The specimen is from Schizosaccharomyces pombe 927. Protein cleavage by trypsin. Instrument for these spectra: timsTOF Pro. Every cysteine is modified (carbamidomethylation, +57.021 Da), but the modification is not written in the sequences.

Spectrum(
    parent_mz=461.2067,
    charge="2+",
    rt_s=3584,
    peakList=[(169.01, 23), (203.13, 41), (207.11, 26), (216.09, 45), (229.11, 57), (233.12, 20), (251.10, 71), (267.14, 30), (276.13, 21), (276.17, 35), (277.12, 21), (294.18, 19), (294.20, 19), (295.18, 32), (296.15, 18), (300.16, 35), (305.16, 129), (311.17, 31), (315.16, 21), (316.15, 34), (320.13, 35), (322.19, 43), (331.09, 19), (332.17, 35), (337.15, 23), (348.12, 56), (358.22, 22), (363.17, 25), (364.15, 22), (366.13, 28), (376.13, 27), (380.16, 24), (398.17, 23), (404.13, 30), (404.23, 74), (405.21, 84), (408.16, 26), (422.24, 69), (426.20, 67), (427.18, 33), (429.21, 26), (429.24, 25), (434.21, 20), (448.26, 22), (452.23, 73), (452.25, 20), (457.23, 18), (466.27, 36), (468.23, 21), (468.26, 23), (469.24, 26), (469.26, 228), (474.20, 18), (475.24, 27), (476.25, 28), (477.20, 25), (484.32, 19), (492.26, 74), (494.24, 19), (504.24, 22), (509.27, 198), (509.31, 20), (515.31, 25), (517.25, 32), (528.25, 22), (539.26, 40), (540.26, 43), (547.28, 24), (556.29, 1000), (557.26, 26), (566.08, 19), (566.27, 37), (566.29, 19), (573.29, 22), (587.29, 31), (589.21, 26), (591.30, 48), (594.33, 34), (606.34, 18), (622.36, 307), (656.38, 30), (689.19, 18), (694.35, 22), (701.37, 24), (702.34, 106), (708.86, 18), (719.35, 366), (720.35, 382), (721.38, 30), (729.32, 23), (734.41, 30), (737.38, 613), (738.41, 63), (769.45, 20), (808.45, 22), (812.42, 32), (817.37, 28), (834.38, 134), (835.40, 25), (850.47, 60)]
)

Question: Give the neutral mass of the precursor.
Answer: 920.399 Da, calculated as (m/z − 1.00728) × 2.

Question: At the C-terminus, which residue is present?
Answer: It is arginine (R).

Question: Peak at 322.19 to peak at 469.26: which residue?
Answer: A difference of 147.07 is observed; it matches phenylalanine (F), residue mass 147.07.

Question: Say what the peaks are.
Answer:
322.19: y2
469.26: y3
556.29: y4
719.35: y5
834.38: y6
366.13: b3
305.16: y2-NH3
452.23: y3-NH3
539.26: y4-NH3
348.12: b3-H2O
380.16: internal YSF-H2O
398.17: internal YSF

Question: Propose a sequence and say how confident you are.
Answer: SDYSFFR (confident, 99%)

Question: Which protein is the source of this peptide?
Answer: Eukaryotic translation initiation factor 4E-1 (tif451, P78954), residues 91 to 97.

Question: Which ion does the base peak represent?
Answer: The identity of the m/z 556.29 peak is y4: the last 4 residues (SFFR), charge 1+.

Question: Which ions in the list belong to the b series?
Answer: b3.

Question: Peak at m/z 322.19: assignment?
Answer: m/z 322.19 is labelled y2, which refers to the last 2 residues (FR), charge 1+.